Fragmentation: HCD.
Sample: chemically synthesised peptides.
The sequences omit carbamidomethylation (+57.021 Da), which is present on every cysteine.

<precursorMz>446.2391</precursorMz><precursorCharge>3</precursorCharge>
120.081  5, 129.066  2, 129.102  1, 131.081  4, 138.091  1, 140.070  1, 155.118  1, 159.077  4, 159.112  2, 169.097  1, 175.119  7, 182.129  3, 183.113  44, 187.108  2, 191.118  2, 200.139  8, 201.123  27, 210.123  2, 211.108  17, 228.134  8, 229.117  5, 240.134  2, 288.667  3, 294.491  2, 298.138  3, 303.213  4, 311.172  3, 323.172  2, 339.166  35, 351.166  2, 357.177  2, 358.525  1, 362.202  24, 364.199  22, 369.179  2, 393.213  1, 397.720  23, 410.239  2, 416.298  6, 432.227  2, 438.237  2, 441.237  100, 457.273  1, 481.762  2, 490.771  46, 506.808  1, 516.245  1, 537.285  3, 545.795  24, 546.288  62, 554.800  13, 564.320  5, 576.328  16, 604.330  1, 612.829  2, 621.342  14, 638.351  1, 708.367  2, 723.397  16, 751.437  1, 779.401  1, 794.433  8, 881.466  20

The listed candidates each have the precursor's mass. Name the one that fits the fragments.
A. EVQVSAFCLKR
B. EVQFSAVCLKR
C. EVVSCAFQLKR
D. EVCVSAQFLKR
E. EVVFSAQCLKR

Best fit: A

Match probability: 99%
Ion assignments:
  175.119 y1 +R
  303.213 y2 +K
  416.298 y3 +L
  576.328 y4 +C
  288.667 y4++
  723.397 y5 +F
  362.202 y5++
  794.433 y6 +A
  397.720 y6++
  881.466 y7 +S
  441.237 y7++
  490.771 y8++ +V
  554.800 y9++ +Q
  604.330 y10++ +V
  229.117 b2 +EV
  357.177 b3 +Q
  200.139 y3-NH3++
  432.227 y7-H2O++
  481.762 y8-H2O++
  545.795 y9-H2O++
  546.288 y9-NH3++
  211.108 b2-H2O
  339.166 b3-H2O
  438.237 b4-H2O
  201.123 a2
  131.081 int SA-CO
  159.077 int SA
  159.112 int VS-CO
  169.097 int VS-H2O
  187.108 int VS
  228.134 int VQ
  120.081 imm. F